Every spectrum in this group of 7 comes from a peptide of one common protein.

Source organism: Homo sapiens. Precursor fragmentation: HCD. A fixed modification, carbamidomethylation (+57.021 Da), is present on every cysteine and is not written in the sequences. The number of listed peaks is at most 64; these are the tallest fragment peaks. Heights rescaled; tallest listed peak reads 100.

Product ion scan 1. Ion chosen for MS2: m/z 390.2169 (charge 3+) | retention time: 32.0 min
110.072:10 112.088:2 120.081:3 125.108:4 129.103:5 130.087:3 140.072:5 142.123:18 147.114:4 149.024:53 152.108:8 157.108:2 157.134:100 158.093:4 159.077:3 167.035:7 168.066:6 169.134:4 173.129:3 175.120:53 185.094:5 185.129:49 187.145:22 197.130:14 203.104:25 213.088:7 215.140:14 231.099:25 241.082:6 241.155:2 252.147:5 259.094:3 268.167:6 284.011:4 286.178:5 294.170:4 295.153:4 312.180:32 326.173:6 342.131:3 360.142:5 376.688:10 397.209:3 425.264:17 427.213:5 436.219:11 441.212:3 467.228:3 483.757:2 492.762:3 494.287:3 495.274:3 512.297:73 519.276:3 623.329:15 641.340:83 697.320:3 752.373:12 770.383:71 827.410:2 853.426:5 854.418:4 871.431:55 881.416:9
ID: IALTEESLHR
Match probability: 99%
Competing matches: none in contention
Marked peaks: 110.072 imm(H); 112.088 imm(R-NH3); 157.108 y(1)-H2O; 157.134 a(2); 158.093 y(1)-NH3; 175.120 y(1); 185.129 b(2); 187.145 int. LT-CO; 197.130 int. LT-H2O; 203.104 int. TE-CO; 213.088 int. TE-H2O; 215.140 int. LT; 231.099 int. TE; 241.082 int. EE-H2O; 259.094 int. EE; 268.167 int. ALT-H2O; 286.178 int. ALT; 294.170 y(2)-H2O; 295.153 y(2)-NH3; 312.180 y(2); 342.131 int. TEE-H2O; 360.142 int. TEE; 376.688 y(6)-H2O²⁺; 425.264 y(3); 427.213 y(7)-H2O²⁺; 436.219 y(7)²⁺; 467.228 int. ESLH; 483.757 y(8)-H2O²⁺; 492.762 y(8)²⁺; 494.287 y(4)-H2O; 495.274 y(4)-NH3; 512.297 y(4); 519.276 y(9)-H2O²⁺; 623.329 y(5)-H2O; 641.340 y(5); 752.373 y(6)-H2O; 770.383 y(6); 853.426 y(7)-H2O; 871.431 y(7)

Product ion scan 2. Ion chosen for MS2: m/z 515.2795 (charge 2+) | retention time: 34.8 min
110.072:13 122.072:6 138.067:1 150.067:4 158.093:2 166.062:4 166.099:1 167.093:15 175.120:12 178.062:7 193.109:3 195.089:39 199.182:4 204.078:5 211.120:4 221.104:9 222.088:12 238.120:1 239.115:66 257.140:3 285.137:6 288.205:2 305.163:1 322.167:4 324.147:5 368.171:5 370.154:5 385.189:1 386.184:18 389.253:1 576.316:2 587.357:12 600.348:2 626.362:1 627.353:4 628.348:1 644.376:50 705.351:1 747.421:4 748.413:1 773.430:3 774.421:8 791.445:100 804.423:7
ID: THFGPTTLR
Match probability: 99%
Competing matches: none in contention
Marked peaks: 110.072 imm(H); 158.093 y(1)-NH3; 175.120 y(1); 211.120 a(2); 221.104 b(2)-H2O; 239.115 b(2); 257.140 int. HF-CO; 285.137 int. HF; 288.205 y(2); 368.171 b(3)-H2O; 386.184 b(3); 389.253 y(3); 587.357 y(5); 626.362 y(6)-H2O; 627.353 y(6)-NH3; 644.376 y(6); 773.430 y(7)-H2O; 774.421 y(7)-NH3; 791.445 y(7)

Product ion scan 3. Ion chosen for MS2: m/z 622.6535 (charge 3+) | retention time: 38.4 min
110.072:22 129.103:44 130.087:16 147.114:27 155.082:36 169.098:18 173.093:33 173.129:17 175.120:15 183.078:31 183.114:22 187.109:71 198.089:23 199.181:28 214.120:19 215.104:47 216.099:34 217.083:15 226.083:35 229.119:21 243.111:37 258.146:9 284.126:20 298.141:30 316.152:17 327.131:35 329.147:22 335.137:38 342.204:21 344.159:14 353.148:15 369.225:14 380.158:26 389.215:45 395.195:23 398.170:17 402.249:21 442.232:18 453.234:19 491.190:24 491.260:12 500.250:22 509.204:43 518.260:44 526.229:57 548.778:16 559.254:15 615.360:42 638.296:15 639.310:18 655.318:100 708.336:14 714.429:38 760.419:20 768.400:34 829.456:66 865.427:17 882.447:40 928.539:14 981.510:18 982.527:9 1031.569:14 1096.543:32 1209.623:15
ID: EATNQLLDVNLHENQK
Match probability: 99%
Competing matches: none in contention
Marked peaks: 110.072 imm(H); 129.103 y(1)-H2O; 130.087 y(1)-NH3; 147.114 y(1); 173.093 a(2); 183.078 b(2)-H2O; 258.146 y(2)-NH3; 284.126 b(3)-H2O; 329.147 int. DVN; 342.204 int. LLD; 344.159 int. TNQ; 389.215 y(3); 398.170 b(4)-H2O; 442.232 int. LDVN; 491.260 y(8)²⁺; 500.250 y(4)-H2O; 518.260 y(4); 526.229 b(5)-H2O; 548.778 y(9)²⁺; 638.296 y(5)-NH3; 639.310 b(6)-H2O; 655.318 y(5); 768.400 y(6); 865.427 y(7)-NH3; 882.447 y(7); 981.510 y(8); 1096.543 y(9); 1209.623 y(10)

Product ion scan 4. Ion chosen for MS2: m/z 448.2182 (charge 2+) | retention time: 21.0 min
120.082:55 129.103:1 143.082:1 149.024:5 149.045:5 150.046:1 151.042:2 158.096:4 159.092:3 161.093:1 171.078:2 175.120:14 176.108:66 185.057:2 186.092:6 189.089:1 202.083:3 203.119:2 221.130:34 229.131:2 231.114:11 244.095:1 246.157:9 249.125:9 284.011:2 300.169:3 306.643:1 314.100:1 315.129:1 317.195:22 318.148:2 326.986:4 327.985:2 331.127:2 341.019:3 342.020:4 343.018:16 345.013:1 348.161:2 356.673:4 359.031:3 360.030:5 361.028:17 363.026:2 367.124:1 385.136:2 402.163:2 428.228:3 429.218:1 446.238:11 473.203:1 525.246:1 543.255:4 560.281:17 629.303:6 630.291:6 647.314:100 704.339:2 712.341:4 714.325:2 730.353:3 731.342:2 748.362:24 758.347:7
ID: FTSNEAAR
Match probability: 99%
Competing matches: none in contention
Marked peaks: 120.082 imm(F); 143.082 int. AA; 161.093 int. TS-CO; 171.078 int. TS-H2O; 175.120 y(1); 189.089 int. TS; 202.083 int. SN; 221.130 a(2); 229.131 y(2)-NH3; 231.114 b(2)-H2O; 244.095 int. NE; 246.157 y(2); 249.125 b(2); 300.169 y(3)-NH3; 315.129 int. NEA; 317.195 y(3); 318.148 b(3)-H2O; 331.127 int. SNE; 402.163 int. SNEA; 428.228 y(4)-H2O; 446.238 y(4); 543.255 y(5)-NH3; 560.281 y(5); 629.303 y(6)-H2O; 630.291 y(6)-NH3; 647.314 y(6); 730.353 y(7)-H2O; 731.342 y(7)-NH3; 748.362 y(7)

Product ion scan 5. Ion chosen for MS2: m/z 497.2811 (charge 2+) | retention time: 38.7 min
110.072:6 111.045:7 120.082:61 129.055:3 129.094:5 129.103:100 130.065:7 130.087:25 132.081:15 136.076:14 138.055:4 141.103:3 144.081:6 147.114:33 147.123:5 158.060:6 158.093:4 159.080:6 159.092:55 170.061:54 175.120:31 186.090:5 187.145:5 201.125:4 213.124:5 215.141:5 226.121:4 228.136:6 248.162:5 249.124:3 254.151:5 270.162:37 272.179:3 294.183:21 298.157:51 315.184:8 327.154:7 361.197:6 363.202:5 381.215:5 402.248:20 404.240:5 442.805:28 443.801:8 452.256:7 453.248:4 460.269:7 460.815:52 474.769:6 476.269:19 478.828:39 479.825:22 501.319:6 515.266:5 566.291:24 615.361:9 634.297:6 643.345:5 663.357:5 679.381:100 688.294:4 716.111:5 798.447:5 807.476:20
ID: WKINASFK
Match probability: 99%
Competing matches: none in contention
Marked peaks: 120.082 imm(F); 129.103 y(1)-H2O; 130.087 y(1)-NH3; 147.114 y(1); 158.093 int. NA-CO; 159.092 imm(W); 186.090 int. NA; 228.136 int. IN; 294.183 y(2); 298.157 b(2)-NH3; 315.184 b(2); 363.202 y(3)-H2O; 381.215 y(3); 404.240 y(7)²⁺; 452.256 y(4); 566.291 y(5); 679.381 y(6); 807.476 y(7)

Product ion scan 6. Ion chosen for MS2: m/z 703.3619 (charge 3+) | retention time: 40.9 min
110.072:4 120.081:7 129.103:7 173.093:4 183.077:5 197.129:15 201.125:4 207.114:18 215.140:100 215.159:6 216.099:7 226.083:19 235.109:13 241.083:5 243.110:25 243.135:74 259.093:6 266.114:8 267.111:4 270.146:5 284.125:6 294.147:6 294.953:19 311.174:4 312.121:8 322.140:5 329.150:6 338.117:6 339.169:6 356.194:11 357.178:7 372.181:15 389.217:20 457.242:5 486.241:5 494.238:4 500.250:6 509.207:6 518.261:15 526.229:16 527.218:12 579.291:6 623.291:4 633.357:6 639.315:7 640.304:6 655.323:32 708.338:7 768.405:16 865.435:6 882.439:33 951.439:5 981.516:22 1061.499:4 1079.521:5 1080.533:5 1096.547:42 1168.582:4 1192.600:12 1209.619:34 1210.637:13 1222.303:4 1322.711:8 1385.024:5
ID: IEEATNQLLDVNLHENQK
Match probability: 99%
Competing matches: none in contention
Marked peaks: 110.072 imm(H); 129.103 y(1)-H2O; 173.093 int. AT; 215.140 a(2); 216.099 int. TN; 241.083 int. EE-H2O; 243.110 int. NQ; 243.135 b(2); 259.093 int. EE; 267.111 int. HE; 329.150 int. DVN; 356.194 int. NQL; 372.181 b(3); 389.217 y(3); 457.242 int. TNQL; 494.238 int. NLHE; 500.250 y(4)-H2O; 518.261 y(4); 640.304 b(6)-H2O; 655.323 y(5); 768.405 y(6); 865.435 y(7)-NH3; 882.439 y(7); 981.516 y(8); 1079.521 y(9)-NH3; 1080.533 y(9)-NH3 13C; 1096.547 y(9); 1192.600 y(10)-NH3; 1209.619 y(10); 1322.711 y(11)

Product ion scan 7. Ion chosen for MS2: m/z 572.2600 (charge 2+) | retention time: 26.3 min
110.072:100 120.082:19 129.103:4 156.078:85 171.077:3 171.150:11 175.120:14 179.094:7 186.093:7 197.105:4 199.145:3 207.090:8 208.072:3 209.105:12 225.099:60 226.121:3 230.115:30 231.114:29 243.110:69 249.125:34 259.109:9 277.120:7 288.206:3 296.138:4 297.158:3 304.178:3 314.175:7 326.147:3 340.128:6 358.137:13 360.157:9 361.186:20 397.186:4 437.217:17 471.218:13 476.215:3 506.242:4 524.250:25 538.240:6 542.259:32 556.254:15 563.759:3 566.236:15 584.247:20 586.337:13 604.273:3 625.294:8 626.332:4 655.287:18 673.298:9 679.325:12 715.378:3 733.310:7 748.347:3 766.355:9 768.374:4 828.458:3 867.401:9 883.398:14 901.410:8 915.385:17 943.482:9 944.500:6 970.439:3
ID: EFTSHALDSH
Match probability: 99%
Competing matches: none in contention
Marked peaks: 110.072 imm(H); 120.082 imm(F); 156.078 y(1); 209.105 int. HA; 225.099 y(2)-H2O; 243.110 y(2); 249.125 a(2); 259.109 b(2)-H2O; 277.120 b(2); 296.138 int. SHA; 326.147 int. TSH; 340.128 y(3)-H2O; 358.137 y(3); 360.157 b(3)-H2O; 397.186 int. TSHA; 437.217 int. HALD; 471.218 y(4); 524.250 y(5)-H2O; 542.259 y(5); 584.247 b(5)-H2O; 655.287 b(6)-H2O; 673.298 b(6); 679.325 y(6); 748.347 y(7)-H2O; 766.355 y(7); 768.374 b(7)-H2O; 867.401 y(8); 883.398 b(8)-H2O; 901.410 b(8); 970.439 b(9)-H2O

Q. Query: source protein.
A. tRNA (guanine(6)-N(2))-methyltransferase THUMP3 (THUMPD3, Q9BV44).

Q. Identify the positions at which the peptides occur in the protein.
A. IEEATNQLLDVNLHENQK (4-21), EATNQLLDVNLHENQK (6-21), WKINASFK (133-140), EFTSHALDSH (174-183), FTSNEAAR (240-247), IALTEESLHR (283-292), THFGPTTLR (296-304).

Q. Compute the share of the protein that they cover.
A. The coverage comes to 63 of 507 residues, or 12%.